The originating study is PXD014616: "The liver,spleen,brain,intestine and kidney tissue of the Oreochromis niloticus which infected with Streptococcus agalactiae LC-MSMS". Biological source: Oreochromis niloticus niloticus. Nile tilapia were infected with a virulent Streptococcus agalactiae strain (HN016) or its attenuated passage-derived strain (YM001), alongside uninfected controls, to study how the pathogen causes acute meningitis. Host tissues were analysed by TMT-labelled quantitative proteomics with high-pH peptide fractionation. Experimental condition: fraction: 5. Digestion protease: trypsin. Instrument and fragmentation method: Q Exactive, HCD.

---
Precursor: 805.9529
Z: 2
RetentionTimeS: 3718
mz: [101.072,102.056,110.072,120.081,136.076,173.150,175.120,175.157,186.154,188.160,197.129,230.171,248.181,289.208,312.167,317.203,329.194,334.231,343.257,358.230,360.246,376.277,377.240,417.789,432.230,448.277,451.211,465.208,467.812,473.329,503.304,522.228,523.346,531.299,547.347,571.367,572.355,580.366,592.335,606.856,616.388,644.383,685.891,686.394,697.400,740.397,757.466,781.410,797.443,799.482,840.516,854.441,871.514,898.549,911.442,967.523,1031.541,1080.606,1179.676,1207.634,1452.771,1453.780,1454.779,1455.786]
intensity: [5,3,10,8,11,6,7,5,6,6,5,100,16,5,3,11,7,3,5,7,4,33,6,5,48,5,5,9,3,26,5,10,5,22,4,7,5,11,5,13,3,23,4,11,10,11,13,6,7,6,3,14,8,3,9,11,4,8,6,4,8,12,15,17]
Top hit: [TMT6plex]-SDVLLNC[Carbamidomethyl]GFK[TMT6plex] - secure, 99%
Calculated mass: 1609.8904 Da; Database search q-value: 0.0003; Source protein: TAP binding protein like (tapbpl, I3K576); Position in protein: 199-208; Organism: Oreochromis niloticus; Stretches of unproven order: none
Fragment assignments:
immonium F	120.081
tag ion	230.171
a1	289.208
b1	317.203
y1	376.277
b2	432.230
a3	503.304
y2	523.346
b3	531.299
y3	580.366
a4	616.388
b4	644.383
y4	740.397
b5	757.466
p-NH3++	797.443
y5	854.441
b6	871.514
y6	967.523
b7	1031.541
y7	1080.606
y8	1179.676